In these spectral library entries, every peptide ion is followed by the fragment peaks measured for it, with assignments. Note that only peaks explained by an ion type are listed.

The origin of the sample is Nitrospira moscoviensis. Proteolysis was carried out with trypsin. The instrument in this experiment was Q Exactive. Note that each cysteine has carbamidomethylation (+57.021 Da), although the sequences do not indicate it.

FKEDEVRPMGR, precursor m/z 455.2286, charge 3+
112.086: 9.71 (imm(R-17));
120.080: 100.00 (imm(F));
175.118: 19.01 (y1);
358.204: 17.59 (y6^2+);
422.721: 18.87 (y7^2+);
460.228: 22.28 (y4);
480.238: 11.81 (y8^2+);
544.758: 62.88 (y9^2+);
608.804: 28.25 (y10^2+)
Confidence: almost certain

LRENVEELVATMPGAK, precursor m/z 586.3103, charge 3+
129.102: 63.33 (y1-18);
130.085: 24.26 (y1-17);
147.112: 32.30 (y1);
201.122: 39.92 (y2-17);
226.117: 20.46 (int PGA);
275.168: 9.98 (y3);
372.222: 100.00 (y4);
400.193: 9.63 (int REN);
513.276: 11.85 (b4);
604.313: 19.79 (y6);
612.341: 20.74 (b5);
675.342: 52.44 (y7);
741.384: 20.72 (b6);
774.415: 21.17 (y8);
842.427: 16.98 (a7);
870.424: 73.10 (b7);
983.511: 32.86 (b8)
Confidence: almost certain

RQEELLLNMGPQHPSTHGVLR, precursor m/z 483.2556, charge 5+
175.118: 13.81 (y1);
199.179: 10.50 (int LL-28);
226.118: 10.94 (int PQ);
227.174: 7.50 (int LL);
228.133: 25.68 (int LN);
235.117: 8.73 (int HP);
285.165: 5.81 (b2);
291.179: 10.91 (y5^2+);
341.218: 7.77 (int LLN);
363.174: 7.06 (int PQH);
410.222: 10.00 (y11^3+);
414.209: 23.07 (b3);
420.198: 12.21 (int GPQH);
429.231: 13.89 (y12^3+);
433.744: 37.50 (y8^2+);
444.290: 29.47 (y4);
493.268: 9.34 (y9-18^2+);
502.273: 26.34 (y9^2+);
515.254: 14.64 (a4);
543.250: 96.97 (b4);
557.794: 8.69 (y10-17^2+);
581.352: 10.44 (y5);
614.825: 24.38 (y11^2+);
628.338: 26.98 (a5);
643.338: 45.73 (y12^2+);
656.333: 96.92 (b5);
682.402: 6.21 (y6);
708.859: 17.44 (y13^2+);
741.424: 30.62 (a6);
757.372: 6.35 (y14-17^2+);
765.882: 11.04 (y14^2+);
769.417: 65.87 (b6);
848.468: 6.07 (y8-18);
849.463: 6.76 (y8-17);
866.479: 100.00 (y8);
1003.533: 12.61 (y9)
Confidence: almost certain

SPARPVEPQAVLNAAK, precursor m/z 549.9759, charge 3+
129.102: 39.20 (y1-18);
130.086: 30.02 (y1-17);
147.112: 35.49 (y1);
157.097: 31.00 (a2);
185.091: 17.39 (b2);
218.148: 15.45 (y2);
289.186: 14.99 (y3);
297.154: 12.50 (int PQA);
299.171: 11.04 (int QAV);
403.228: 21.64 (y4);
412.229: 20.63 (b4);
417.725: 10.36 (b8^2+);
447.755: 12.83 (y9-17^2+);
516.310: 35.15 (y5);
580.356: 9.16 (a6);
608.350: 20.25 (b6);
615.381: 19.45 (y6);
650.358: 16.09 (int PARPVE);
686.416: 51.88 (y7);
709.397: 27.40 (a7);
737.389: 100.00 (b7);
797.445: 9.21 (y8-17);
911.531: 9.59 (y9)
Confidence: almost certain